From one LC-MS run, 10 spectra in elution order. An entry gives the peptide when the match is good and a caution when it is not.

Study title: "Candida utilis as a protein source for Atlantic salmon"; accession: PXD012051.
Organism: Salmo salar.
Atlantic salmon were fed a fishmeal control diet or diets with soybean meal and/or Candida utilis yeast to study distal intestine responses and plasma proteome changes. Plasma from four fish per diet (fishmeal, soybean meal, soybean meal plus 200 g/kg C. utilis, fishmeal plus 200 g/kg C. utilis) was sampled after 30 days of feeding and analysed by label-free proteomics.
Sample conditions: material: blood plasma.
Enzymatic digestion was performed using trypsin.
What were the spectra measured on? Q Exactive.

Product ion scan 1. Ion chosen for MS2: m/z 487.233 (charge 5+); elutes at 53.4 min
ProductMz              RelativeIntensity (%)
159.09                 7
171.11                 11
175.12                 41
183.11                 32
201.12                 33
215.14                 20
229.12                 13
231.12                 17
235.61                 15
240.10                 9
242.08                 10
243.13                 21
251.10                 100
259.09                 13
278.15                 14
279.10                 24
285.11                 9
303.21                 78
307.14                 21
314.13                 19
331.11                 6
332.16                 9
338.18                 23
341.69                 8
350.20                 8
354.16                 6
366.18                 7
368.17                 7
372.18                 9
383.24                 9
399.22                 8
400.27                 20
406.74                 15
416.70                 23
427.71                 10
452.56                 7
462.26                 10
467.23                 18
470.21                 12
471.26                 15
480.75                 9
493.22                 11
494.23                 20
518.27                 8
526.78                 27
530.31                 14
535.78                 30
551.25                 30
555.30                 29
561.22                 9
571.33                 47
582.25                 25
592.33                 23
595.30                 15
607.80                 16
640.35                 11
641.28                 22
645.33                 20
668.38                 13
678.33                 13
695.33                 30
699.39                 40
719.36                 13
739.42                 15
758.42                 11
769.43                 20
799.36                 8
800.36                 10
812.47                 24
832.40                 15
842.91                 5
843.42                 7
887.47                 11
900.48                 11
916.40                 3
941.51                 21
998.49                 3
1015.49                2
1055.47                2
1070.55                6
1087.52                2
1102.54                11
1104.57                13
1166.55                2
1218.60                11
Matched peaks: 175.12 y1, 303.21 y2, 555.30 y4, 278.15 y4++, 668.38 y5, 769.43 y6, 1104.57 y9, 1218.60 y10, 678.33 y11++, 452.56 y11+++, 842.91 y14++, 231.12 b2, 332.16 b3, 561.22 b5-H2O, 314.13 internal-PTD, 366.18 internal-DIH, 467.23 internal-TDIH, 843.42 y14++ isotope
Call: MVTC(cam)SAPTDIHNGFMTIHDKR isolated at M+1
P(correct): 99%
Mods: carbamidomethylation on C4
Matched intensity: 23%
Bonds covered: 11 of 20
Source protein: Beta-2-glycoprotein 1 (LOC106564885, A0A1S3L7B6)
Location: 204-224
Species: Salmo salar
Precursor neutral mass: 2431.129 Da (M+1 peak)

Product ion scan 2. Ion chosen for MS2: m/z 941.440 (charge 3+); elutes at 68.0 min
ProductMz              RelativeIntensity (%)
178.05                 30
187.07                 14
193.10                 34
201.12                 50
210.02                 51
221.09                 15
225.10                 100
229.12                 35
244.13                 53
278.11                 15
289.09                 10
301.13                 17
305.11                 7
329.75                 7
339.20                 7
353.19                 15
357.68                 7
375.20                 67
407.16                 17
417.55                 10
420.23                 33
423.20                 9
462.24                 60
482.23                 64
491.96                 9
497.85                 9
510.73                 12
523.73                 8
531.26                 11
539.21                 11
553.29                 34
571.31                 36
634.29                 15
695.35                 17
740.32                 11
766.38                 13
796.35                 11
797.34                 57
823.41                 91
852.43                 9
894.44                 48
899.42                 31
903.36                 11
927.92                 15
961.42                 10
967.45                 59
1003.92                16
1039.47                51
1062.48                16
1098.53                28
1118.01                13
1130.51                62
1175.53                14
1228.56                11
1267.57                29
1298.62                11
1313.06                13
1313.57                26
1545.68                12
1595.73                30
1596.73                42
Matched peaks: 375.20 y3, 462.24 y4, 740.32 y6, 797.34 y7, 967.45 y9, 1130.51 y10, 1267.57 y11, 634.29 y11++, 1545.68 y13, 1175.53 y20++, 229.12 b2, 571.31 b5, 927.92 b15++, 553.29 b5-H2O, 201.12 a2
Call: DLDKVQATYNKDYHYAVGYDSPMK isolated at M+1
P(correct): 85%
Mods: none
Matched intensity: 34%
Bonds covered: 11 of 23
Source protein: Heme-binding protein 1 (HEBP2, B5X9Y7)
Location: 170-193
Species: Salmo salar
Precursor neutral mass: 2821.298 Da (M+1 peak)

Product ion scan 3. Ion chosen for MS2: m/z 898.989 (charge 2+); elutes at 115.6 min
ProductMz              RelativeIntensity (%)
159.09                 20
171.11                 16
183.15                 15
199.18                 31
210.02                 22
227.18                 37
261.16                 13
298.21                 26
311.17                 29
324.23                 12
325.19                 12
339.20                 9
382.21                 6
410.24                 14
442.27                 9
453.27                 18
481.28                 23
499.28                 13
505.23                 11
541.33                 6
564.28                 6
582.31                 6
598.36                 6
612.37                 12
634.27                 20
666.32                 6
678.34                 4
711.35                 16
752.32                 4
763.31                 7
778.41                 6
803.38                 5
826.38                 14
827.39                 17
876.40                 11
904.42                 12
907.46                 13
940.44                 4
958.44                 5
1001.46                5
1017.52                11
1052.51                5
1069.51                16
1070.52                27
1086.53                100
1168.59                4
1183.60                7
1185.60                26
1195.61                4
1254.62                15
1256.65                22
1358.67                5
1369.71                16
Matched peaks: 261.16 y2, 505.23 y4, 634.27 y5, 763.31 y6, 876.40 y7, 1086.53 y9, 1185.60 y10, 1256.65 y11, 1369.71 y12, 171.11 b2, 541.33 b6, 612.37 b7, 1069.51 y9-NH3, 1168.59 y10-NH3, 339.20 b4-H2O, 410.24 b5-H2O, 324.23 internal-PLL, 453.27 internal-PLLE, 582.31 internal-PLLEE, 711.35 internal-PLLEEE
Call: GIVSALAVPLLEEEN(deam)NK
P(correct): 90%
Close rivals: GIVSALAVPLLEEENN(deam)K 5%
The fragments leave the site open.
Mods: deamidation on N15
Matched intensity: 45%
Bonds covered: 10 of 16
Precursor neutral mass: 1795.963 Da

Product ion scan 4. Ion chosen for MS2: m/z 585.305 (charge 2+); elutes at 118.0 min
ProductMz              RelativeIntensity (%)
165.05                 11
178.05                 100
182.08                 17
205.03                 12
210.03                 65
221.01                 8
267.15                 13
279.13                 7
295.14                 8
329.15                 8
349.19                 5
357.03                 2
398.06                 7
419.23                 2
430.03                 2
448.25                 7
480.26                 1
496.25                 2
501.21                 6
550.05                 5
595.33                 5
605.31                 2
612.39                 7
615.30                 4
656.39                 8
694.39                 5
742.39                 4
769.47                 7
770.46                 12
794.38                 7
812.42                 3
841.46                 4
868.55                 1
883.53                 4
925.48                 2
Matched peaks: 182.08 y1, 329.15 y2, 349.19 b3, 448.25 b4, 694.39 b6, 841.46 b7
Call: GKYVVFFFY
P(correct): 85%
Mods: none
Matched intensity: 12%
Bonds covered: 5 of 8
Precursor neutral mass: 1168.595 Da

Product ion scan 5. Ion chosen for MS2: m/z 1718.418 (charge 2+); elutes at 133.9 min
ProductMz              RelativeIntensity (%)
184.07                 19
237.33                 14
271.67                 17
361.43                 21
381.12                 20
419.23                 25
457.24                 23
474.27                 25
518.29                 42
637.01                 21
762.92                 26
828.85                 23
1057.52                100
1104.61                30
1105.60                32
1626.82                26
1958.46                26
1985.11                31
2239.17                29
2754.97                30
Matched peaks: 474.27 y4, 1057.52 y9, 518.29 b5, 1104.61 b10, 457.24 y4-NH3, 419.23 internal-AAYL, 1105.60 b10 isotope
Call: VAAYLVLMKDPQPAELAQLAAALPIEEDQQAK isolated at M+1
P(correct): 60%
Precursor neutral mass: 3434.821 Da (M+1 peak)

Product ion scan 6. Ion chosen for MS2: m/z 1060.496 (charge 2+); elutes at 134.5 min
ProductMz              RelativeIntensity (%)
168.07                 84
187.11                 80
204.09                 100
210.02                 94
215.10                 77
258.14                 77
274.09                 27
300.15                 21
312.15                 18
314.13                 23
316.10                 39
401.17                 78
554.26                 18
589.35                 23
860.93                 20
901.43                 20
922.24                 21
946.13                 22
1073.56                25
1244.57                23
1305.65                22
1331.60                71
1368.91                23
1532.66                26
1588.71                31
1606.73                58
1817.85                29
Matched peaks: 589.35 y5, 1244.57 y11, 1331.60 y12, 1606.73 y14, 215.10 b2, 401.17 b4, 1588.71 y14-H2O, 187.11 a2, 258.14 a3, 300.15 internal-ADL
Call: DVADLFQSAVC(cam)SSETLVEK with a sodium ion in place of a proton (+21.982 Da); the site is not settled
P(correct): 40%
Precursor neutral mass: 2118.977 Da

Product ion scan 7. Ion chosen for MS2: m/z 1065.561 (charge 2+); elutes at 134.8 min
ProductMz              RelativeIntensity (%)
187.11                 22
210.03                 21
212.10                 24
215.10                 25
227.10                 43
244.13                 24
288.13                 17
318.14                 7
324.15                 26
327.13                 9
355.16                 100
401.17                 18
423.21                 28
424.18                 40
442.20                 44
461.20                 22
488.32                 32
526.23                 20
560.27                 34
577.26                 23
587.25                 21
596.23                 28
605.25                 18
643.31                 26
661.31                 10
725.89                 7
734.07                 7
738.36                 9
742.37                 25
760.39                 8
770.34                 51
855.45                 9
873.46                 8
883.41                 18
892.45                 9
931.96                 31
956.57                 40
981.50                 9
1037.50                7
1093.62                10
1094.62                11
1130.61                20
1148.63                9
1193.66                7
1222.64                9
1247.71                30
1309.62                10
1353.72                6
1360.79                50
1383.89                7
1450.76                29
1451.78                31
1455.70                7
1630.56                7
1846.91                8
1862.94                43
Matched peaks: 770.34 y6, 883.41 y7, 488.32 b4, 1148.63 b10, 1247.71 b11, 1360.79 b12, 526.23 y4-H2O, 1130.61 b10-H2O
Call: KFVLPSFEVTVIPEQSYF
P(correct): 60%
Precursor neutral mass: 2129.107 Da

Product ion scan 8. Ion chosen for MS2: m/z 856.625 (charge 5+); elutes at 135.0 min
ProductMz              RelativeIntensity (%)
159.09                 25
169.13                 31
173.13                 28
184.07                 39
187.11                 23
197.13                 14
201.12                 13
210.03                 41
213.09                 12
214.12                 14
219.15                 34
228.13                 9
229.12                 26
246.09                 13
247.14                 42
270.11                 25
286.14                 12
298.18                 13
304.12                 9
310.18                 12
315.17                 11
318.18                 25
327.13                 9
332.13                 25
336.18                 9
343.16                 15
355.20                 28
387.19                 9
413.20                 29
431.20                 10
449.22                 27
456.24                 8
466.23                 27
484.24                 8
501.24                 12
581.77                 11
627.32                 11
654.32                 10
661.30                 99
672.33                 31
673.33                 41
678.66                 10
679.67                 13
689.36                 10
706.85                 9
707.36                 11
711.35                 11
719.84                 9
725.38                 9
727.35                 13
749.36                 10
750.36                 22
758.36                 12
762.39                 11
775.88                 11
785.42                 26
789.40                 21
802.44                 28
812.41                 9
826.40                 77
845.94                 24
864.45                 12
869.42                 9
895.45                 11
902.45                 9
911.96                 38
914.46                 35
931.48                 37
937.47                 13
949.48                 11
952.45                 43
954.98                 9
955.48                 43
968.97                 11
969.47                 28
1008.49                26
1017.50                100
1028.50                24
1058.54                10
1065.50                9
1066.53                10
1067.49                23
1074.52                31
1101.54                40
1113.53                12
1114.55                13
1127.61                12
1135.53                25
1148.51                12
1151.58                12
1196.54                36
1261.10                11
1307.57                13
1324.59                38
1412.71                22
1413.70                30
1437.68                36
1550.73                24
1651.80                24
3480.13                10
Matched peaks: 449.22 y4, 661.30 y6, 789.40 y7, 952.45 y8, 1067.49 y9, 1196.54 y10, 1324.59 y11, 1437.68 y12, 1550.73 y13, 775.88 y13++, 1651.80 y14, 826.40 y14++, 968.97 y17++, 1017.50 y18++, 678.66 y18+++, 1074.52 y19++, 1261.10 y22++, 247.14 b2, 318.18 b3, 689.36 b7, 802.44 b8, 931.48 b9, 1127.61 b11, 1307.57 y11-NH3, 902.45 y16-H2O++, 1008.49 y18-H2O++, 1065.50 y19-H2O++, 672.33 b7-NH3, 785.42 b8-NH3, 914.46 b9-NH3, 1412.71 b14-H2O, 1413.70 b14-NH3, 219.15 a2, 169.13 internal-PV-CO, 173.13 internal-VT-CO, 197.13 internal-PV, 201.12 internal-VT, 213.09 internal-PD, 214.12 internal-NV, 228.13 internal-LN, 229.12 internal-VE, 246.09 internal-MN, 270.11 internal-PDG, 286.14 internal-DGI, 298.18 internal-PVT, 304.12 internal-TDS, 315.17 internal-LNS, 327.13 internal-NPD, 343.16 internal-NVE, 387.19 internal-SGLE, 413.20 internal-PVTD, 456.24 internal-INVE, 484.24 internal-PDGIT, 969.47 y17++ isotope
Call: VFALNSGLEPVTDSINVEIMNPDGITLLQEDYKPDNGMK isolated at M+2
P(correct): 75%
Close rivals: VFALNSGLEPVTDSIN(deam)VEIMNPDGITLLQEDYKPDNGMK isolated at M+1 20%
Either deamidation, or the instrument picked a heavier isotope.
Source protein: LOW QUALITY PROTEIN: complement C3 (LOC106586139, A0A1S3PMF1)
Location: 150-188
Species: Salmo salar
Precursor neutral mass: 4278.089 Da (M+2 peak)

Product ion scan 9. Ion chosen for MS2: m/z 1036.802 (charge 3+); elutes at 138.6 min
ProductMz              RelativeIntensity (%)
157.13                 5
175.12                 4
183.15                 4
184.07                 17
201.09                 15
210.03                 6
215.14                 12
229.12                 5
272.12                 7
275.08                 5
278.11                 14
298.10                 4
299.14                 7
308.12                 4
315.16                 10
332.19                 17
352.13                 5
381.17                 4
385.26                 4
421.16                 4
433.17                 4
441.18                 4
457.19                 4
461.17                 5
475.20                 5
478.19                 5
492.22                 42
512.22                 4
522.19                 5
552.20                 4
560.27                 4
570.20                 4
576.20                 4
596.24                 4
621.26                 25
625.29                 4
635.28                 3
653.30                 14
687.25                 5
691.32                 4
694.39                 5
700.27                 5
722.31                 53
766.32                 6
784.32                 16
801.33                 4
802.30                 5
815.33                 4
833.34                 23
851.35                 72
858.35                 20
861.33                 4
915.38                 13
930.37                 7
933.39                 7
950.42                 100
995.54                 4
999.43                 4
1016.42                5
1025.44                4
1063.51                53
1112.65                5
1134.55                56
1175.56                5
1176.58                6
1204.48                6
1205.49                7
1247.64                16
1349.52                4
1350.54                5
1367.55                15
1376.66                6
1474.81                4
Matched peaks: 332.19 y3, 492.22 y4, 621.26 y5, 722.31 y6, 851.35 y7, 950.42 y8, 1063.51 y9, 1134.55 y10, 1247.64 y11, 1376.66 y12, 215.14 b2, 653.30 b6, 915.38 b8, 1016.42 b9, 315.16 y3-NH3, 475.20 y4-NH3, 833.34 y7-H2O, 933.39 y8-NH3, 635.28 b6-H2O, 766.32 b7-H2O, 201.09 internal-AE, 229.12 internal-VE, 275.08 internal-C(cam)N, 278.11 internal-YN, 308.12 internal-SGY, 352.13 internal-GYM, 421.16 internal-MMTG, 441.18 internal-YYN, 478.19 internal-YNAE
Call: ITSGYMMMTGM(ox)YYNAELAIVETEC(cam)NAK isolated at M+1
P(correct): 80%
Close rivals: ITSGYMMMTGM(ox)YYN(deam)AELAIVETEC(cam)NAK 5%
Either deamidation, or the instrument picked a heavier isotope.
Source protein: Alpha-2-HS-glycoprotein 1 (ahsg1, A0A1S3KKE9)
Location: 192-218
Species: Salmo salar
Precursor neutral mass: 3107.384 Da (M+1 peak)

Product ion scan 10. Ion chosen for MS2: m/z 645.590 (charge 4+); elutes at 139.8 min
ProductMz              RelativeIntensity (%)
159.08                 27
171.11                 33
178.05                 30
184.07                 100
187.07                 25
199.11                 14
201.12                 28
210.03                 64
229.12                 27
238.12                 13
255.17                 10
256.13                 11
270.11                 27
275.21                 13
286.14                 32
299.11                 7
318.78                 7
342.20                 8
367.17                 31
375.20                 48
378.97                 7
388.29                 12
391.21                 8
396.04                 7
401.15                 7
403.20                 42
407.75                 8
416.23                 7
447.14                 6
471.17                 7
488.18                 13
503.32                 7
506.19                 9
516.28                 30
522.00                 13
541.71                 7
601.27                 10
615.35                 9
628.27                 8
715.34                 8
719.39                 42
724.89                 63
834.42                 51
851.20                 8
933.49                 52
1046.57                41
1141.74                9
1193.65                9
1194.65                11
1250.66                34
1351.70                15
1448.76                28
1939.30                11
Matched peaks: 275.21 y2, 388.29 y3, 503.32 y4, 719.39 y6, 834.42 y7, 933.49 y8, 1046.57 y9, 1193.65 y10, 1250.66 y11, 1351.70 y12, 1448.76 y13, 724.89 y13++, 187.07 b2, 506.19 b5, 270.11 b3-H2O, 401.15 b4-H2O, 488.18 b5-H2O, 601.27 b6-H2O, 159.08 a2, 171.11 internal-IG, 199.11 internal-PT, 201.12 internal-SI, 229.12 internal-LD, 238.12 internal-PTG-H2O, 256.13 internal-PTG, 286.14 internal-DIG, 342.20 internal-ILD, 403.20 internal-PTGF, 447.14 internal-DTDD, 516.28 internal-PTGFI, 615.35 internal-PTGFIV, 1194.65 y10 isotope
Call: DATMSILDIGLPTGFIVDTDDLKK isolated at M+1
P(correct): 99%
Mods: none
Matched intensity: 65%
Bonds covered: 13 of 23
Source protein: Complement C3 (LOC106605128, A0ABM3ETF7)
Location: 1397-1420
Species: Salmo salar
Precursor neutral mass: 2578.331 Da (M+1 peak)